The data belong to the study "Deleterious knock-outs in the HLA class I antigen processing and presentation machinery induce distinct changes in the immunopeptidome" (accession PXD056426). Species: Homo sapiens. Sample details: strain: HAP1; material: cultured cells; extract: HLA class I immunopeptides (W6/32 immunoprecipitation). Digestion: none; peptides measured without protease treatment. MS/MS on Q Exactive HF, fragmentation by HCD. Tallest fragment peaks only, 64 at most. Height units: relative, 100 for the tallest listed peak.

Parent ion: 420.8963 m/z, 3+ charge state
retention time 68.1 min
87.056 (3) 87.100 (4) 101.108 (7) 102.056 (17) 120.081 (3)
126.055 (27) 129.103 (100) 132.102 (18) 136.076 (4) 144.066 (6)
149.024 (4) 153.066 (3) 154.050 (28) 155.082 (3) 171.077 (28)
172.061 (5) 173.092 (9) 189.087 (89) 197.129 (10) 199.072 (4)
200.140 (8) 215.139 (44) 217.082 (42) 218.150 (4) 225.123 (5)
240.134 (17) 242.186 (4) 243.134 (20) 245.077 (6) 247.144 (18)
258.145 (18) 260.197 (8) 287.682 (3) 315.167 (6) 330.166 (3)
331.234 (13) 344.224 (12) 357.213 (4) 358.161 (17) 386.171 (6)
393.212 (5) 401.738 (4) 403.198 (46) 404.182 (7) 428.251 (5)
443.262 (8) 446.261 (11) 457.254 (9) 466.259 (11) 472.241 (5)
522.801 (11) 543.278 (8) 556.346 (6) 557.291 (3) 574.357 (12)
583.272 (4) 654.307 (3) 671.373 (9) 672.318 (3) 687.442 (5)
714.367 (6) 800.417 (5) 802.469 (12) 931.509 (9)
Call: SELEDLKDAKL
Reliability: 99%
Modified residues: none
Calculated monoisotopic mass: 1259.6609 Da
Error: +4.9 ppm
Backbone bonds with an ion: 9 of 10
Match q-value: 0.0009
Protein match: SWI/SNF-related matrix-associated actin-dependent regulator of chromatin subfamily A containing DEAD/H box 1 (SMARCAD1, Q9H4L7)
Protein positions: 152-162
Precursor neutral mass: 1259.667 Da
Interpreted peaks:
87.056 (3)(n/a) 87.100 (4)(n/a) 101.108 (7)(imm(K)) 102.056 (17)(imm(E)) 120.081 (3)(n/a)
126.055 (27)(n/a) 129.103 (100)(n/a) 132.102 (18)(y1+) 136.076 (4)(n/a) 144.066 (6)(n/a)
149.024 (4)(n/a) 153.066 (3)(n/a) 154.050 (28)(n/a) 155.082 (3)(n/a) 171.077 (28)(n/a)
172.061 (5)(n/a) 173.092 (9)(n/a) 189.087 (89)(a2+) 197.129 (10)(n/a) 199.072 (4)(b2-H2O+)
200.140 (8)(n/a) 215.139 (44)(n/a) 217.082 (42)(b2+) 218.150 (4)(n/a) 225.123 (5)(n/a)
240.134 (17)(n/a) 242.186 (4)(y2-H2O+) 243.134 (20)(n/a) 245.077 (6)(n/a) 247.144 (18)(n/a)
258.145 (18)(n/a) 260.197 (8)(y2+) 287.682 (3)(y5++) 315.167 (6)(int. KDA) 330.166 (3)(b3+)
331.234 (13)(y3+) 344.224 (12)(y6++) 357.213 (4)(int. DLK) 358.161 (17)(int. LED) 386.171 (6)(n/a)
393.212 (5)(n/a) 401.738 (4)(y7++) 403.198 (46)(n/a) 404.182 (7)(n/a) 428.251 (5)(y4-H2O+)
443.262 (8)(int. KDAK) 446.261 (11)(y4+) 457.254 (9)(y8-H2O++) 466.259 (11)(y8++) 472.241 (5)(int. DLKD)
522.801 (11)(y9++) 543.278 (8)(n/a) 556.346 (6)(y5-H2O+) 557.291 (3)(n/a) 574.357 (12)(y5+)
583.272 (4)(n/a) 654.307 (3)(n/a) 671.373 (9)(n/a) 672.318 (3)(n/a) 687.442 (5)(y6+)
714.367 (6)(n/a) 800.417 (5)(n/a) 802.469 (12)(y7+) 931.509 (9)(y8+)